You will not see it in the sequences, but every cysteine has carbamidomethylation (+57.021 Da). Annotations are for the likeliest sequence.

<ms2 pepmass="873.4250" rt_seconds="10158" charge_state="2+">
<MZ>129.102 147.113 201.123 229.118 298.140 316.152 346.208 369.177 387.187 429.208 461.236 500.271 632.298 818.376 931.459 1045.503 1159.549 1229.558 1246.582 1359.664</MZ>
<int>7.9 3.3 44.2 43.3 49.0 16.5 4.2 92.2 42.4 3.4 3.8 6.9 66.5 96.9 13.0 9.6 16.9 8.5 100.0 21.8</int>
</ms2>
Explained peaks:
- y1, 147.11
- y3, 346.21
- y4, 461.24
- y6, 632.30
- y7, 818.38
- y8, 931.46
- y9, 1045.50
- y10, 1159.55
- y11, 1246.58
- y12, 1359.66
- b2, 229.12
- b3, 316.15
- b4, 387.19
- b5, 500.27
- y1-H2O, 129.10
- y11-NH3, 1229.56
- b3-H2O, 298.14
- b4-H2O, 369.18
- a2, 201.12
- int(ISNN), 429.21
Suggested sequence: DLSAISNNIWGNDAQK (99%)
Elemental formula: C74H116N22O27
Monoisotopic mass: 1744.8380 Da
Mass error: -1.5 ppm
Intensity explained: 100%
Backbone bonds with an ion: 12 of 15
Source protein: Uncharacterized protein (PP_1246, Q88NG3)
Protein positions: 391-406
Species: Pseudomonas putida
Precursor neutral mass: 1744.835 Da
Order not shown by the fragments: D1-L2, G11-N12, A14-Q15

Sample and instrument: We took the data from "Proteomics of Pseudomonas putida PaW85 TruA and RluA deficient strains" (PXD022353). Derived from Pseudomonas putida KT2440. Recorded for this sample: strain: PaW85 (KT2440 isogenic); material: whole cells; genotype: wild type; medium: M9 glucose + casamino acids; time: mid-log phase. The digest was prepared with trypsin. Acquisition instrument: LTQ Orbitrap XL.